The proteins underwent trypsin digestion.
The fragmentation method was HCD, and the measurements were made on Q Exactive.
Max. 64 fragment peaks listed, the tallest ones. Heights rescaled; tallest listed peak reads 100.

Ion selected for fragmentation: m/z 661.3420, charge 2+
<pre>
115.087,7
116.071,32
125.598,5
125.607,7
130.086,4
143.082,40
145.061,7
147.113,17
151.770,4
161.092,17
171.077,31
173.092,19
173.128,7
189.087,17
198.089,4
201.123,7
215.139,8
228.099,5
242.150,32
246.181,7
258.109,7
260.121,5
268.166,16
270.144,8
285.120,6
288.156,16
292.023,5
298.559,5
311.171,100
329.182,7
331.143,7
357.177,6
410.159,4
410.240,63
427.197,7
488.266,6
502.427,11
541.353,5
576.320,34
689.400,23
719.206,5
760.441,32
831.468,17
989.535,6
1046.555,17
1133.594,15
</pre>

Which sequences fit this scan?
STSGGTAALGC(+57.02)LVK
Probability: 99%
Competing matches: -

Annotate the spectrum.
y1-NH3: 130.09
y1: 147.11
a2: 161.09
b2-H2O: 171.08
b2: 189.09
int ALG: 242.15
y2: 246.18
b3-H2O: 258.11
int LGC(+57.02): 331.14
y5: 576.32
y6: 689.40
y7: 760.44
y8: 831.47
y10: 989.54
y11: 1046.56
y12: 1133.59